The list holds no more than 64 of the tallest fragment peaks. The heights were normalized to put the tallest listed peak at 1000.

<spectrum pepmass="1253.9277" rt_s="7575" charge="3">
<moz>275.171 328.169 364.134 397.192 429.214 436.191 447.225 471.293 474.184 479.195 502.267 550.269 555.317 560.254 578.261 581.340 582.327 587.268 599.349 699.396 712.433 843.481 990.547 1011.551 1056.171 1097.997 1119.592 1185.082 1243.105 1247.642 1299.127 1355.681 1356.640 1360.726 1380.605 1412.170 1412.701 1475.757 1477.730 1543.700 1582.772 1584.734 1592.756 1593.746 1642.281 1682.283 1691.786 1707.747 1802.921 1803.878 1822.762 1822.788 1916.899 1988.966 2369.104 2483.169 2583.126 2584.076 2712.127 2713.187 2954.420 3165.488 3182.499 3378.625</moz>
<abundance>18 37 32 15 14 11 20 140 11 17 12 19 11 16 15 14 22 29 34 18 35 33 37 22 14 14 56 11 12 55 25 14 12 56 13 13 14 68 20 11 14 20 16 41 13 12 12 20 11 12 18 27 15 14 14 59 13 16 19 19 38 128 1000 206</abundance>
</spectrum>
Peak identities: 275.171 y3, 471.293 y5, 599.349 y6, 712.433 y7, 843.481 y8, 990.547 y9, 1119.592 y10, 1247.642 y11, 1360.726 y12, 1475.757 y13, 1802.921 y16, 1988.966 y18, 2369.104 y22, 1185.082 y22 2+, 2483.169 y23, 1412.170 y26 2+, 2954.420 y27, 1477.730 y27 2+, 3182.499 y29, 3378.625 y31, 479.195 b4, 578.261 b5, 582.327 y6-NH3, 3165.488 y29-NH3, 1582.772 y29-H2O 2+, 364.134 b3-H2O, 560.254 b5-H2O, 550.269 a5, 328.169 internal MPV, 474.184 internal PMMN, 587.268 internal PMMNI
Call: YSMPVPMMNIINGGEHADNNVDIQEFMIQPVGAK (firm)
Modified residues: none | Molecular formula: C163H255N43O51S4 | Calculated mass: 3758.7565 Da | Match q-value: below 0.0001 | Measured neutral mass: 3758.761 Da | Residues the ladder does not order: Y1-M3, P6-M7, N9-I11, G13-H16, A17-D18, N19-V21, P30-V31, G32-K34

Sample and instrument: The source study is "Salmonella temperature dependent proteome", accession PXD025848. Source organism: Salmonella enterica subsp. enterica serovar Typhimurium str. 14028S. Experimental condition: strain: 14028s (NCTC 12023); genotype: wild type; material: whole cell lysate; treatment: growth temperature 20 °C; medium: LB medium. Digestion protease: trypsin. The mass spectrometer was Q Exactive.